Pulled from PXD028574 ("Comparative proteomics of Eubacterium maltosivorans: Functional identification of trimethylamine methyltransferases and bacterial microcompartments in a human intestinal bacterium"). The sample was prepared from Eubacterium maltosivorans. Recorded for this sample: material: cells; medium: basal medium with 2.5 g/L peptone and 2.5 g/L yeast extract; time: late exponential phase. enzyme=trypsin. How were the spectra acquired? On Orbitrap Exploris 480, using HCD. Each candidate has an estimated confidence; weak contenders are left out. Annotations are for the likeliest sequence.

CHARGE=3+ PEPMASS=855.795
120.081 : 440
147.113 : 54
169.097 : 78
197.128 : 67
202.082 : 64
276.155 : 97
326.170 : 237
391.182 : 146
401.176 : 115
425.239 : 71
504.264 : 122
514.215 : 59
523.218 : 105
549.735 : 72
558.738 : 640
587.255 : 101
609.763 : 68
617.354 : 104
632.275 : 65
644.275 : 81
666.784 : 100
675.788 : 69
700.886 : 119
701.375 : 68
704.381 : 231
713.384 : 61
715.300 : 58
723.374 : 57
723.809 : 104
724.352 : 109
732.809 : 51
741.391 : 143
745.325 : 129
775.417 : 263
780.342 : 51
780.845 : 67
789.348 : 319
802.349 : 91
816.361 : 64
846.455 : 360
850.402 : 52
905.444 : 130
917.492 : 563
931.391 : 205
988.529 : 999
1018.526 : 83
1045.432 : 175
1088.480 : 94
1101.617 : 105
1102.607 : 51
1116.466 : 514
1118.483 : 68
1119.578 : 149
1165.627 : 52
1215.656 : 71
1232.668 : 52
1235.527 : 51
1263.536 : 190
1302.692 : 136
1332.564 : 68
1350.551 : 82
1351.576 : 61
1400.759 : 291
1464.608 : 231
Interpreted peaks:
y1: 147.113
y9: 905.444
y10: 1018.526
y11: 1119.578
y12: 1232.668
y14: 1400.759
y14 2+: 700.886
b8: 741.391
b12: 1165.627
y12-NH3: 1215.656
b8-H2O: 723.374
b8-NH3: 724.352
First choice: QSAVNAGIPVEVPALTLNNLCGSGLK - good
Mods: none | Elemental formula: C111H189N31O36S | Calculated monoisotopic mass: 2564.3632 Da | Matched intensity: 13% | Bond coverage: 7 of 25 | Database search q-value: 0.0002 | Protein's organism: Eubacterium maltosivorans